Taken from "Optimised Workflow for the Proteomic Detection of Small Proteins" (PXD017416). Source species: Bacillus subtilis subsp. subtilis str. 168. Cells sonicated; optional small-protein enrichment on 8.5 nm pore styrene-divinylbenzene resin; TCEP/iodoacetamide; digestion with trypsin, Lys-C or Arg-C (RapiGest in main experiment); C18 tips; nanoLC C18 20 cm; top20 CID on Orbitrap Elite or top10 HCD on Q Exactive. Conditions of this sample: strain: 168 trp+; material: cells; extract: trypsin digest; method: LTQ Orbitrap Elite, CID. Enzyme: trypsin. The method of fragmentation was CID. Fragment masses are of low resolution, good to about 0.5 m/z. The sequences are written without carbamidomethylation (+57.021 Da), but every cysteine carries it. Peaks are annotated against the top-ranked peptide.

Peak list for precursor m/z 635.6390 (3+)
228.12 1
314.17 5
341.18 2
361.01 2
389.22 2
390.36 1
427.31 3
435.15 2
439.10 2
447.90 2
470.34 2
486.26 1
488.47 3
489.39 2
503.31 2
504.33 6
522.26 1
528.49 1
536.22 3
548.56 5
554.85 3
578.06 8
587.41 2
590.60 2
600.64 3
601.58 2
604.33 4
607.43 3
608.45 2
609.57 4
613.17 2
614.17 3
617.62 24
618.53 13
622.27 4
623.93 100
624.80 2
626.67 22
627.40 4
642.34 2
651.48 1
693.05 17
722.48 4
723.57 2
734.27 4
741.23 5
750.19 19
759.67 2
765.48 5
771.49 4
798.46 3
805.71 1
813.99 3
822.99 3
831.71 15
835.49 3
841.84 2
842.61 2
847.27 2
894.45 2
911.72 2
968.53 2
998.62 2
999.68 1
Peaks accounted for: y4 at 488.47 | y7 at 894.45 | y7++ at 447.90 | y9++ at 578.06 | y11++ at 693.05 | y12++ at 750.19 | y13++ at 831.71 | b5 at 622.27 | y4-H2O at 470.34 | b5-H2O at 604.33 | b6-NH3 at 734.27
Top hit: ENYNTEFLDKYNLNK 0.99
Modifications: none
Chemical formula: C85H125N21O29
Calculated monoisotopic mass: 1903.8952 Da
Mass error: -0.0 ppm
Matched intensity: 22%
Bond coverage: 7 of 14
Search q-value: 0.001
From protein: SPbeta prophage-derived disulfide bond formation protein A (bdbA, P68569)
Organism: Bacillus subtilis
Observed mass: 1903.895 Da
Order taken from the database: E1-N2, F7-L8, D9-Y11, N12-K15